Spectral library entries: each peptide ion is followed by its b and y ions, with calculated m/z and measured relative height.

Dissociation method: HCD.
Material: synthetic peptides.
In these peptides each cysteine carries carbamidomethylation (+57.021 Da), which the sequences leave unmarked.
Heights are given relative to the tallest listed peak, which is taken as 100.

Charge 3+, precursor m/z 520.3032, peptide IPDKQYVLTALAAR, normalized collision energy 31
175.12	12	y1
211.14	10	b2
215.64	3	y4^2
246.16	6	y2
301.68	3	y6^2
317.19	28	y3
373.20	6	b6^2
422.73	6	b7^2
430.28	49	y4
454.27	3	b4
479.27	2	b8^2
501.31	63	y5
529.80	3	b9^2
565.32	2	b10^2
582.32	5	b5
602.36	100	y6
617.37	8	y11^2
674.88	5	y12^2
715.45	65	y7
723.41	36	y13^2
745.39	17	b6
814.51	11	y8
844.46	27	b7
957.54	6	b8
977.58	14	y9
1105.64	10	y10
1129.63	2	b10
1233.73	1	y11

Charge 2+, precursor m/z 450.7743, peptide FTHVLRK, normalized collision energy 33
147.11	7	y1
249.12	6	b2
303.21	5	y2
326.72	100	y5^2
377.24	40	y6^2
386.18	12	b3
416.30	36	y3
485.25	3	b4
515.37	76	y4
652.43	56	y5
753.47	11	y6

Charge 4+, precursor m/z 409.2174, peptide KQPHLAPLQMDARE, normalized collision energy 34
148.06	14	y1
246.14	2	b4^2
257.16	3	b2
302.68	28	b5^2
304.16	6	y2
311.14	2	y5^2
338.20	100	b6^2
354.21	1	b3
375.20	92	y3
386.73	68	b7^2
443.27	22	b8^2
490.23	69	y4
491.27	16	b4
507.30	4	b9^2
604.36	4	b5
621.27	42	y5
675.39	32	b6
749.32	3	y6
885.53	3	b8

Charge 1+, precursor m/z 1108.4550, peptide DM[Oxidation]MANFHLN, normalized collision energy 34
133.06	3	y1
246.14	8	y2
263.07	24	b2
383.20	100	y3
394.11	26	b3
465.15	21	b4
530.27	19	y4
579.19	16	b5
644.32	14	y5
715.35	10	y6
726.26	33	b6
863.32	39	b7
976.40	13	b8

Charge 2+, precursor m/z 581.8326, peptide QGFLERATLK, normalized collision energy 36
147.11	100	y1
186.09	25	b2
260.20	33	y2
333.16	29	b3
361.24	8	y3
415.76	4	y7^2
432.28	4	y4
452.24	5	b8^2
489.29	11	y8^2
508.78	34	b9^2
517.80	10	y9^2
588.38	33	y5
717.43	47	y6
802.42	5	b7
830.51	71	y7
903.47	21	b8
977.58	49	y8
1016.55	25	b9
1034.60	54	y9

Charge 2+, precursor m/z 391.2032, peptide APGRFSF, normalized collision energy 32
166.09	25	y1
169.10	3	b2
226.12	2	b3
253.12	5	y2
355.68	75	y6^2
382.22	2	b4
556.29	4	y4
613.31	100	y5
616.32	2	b6
710.36	45	y6

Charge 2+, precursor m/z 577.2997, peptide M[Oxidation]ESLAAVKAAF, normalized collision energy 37
166.09	56	y1
237.12	18	y2
277.09	100	b2
308.16	3	y3
339.20	6	y7^2
364.12	51	b3
436.26	65	y4
477.20	4	b4
535.32	18	y5
548.24	7	b5
606.36	13	y6
619.28	8	b6
677.40	11	y7
718.34	3	b7
790.48	3	y8
877.51	4	y9
917.48	2	b9
1006.56	1	y10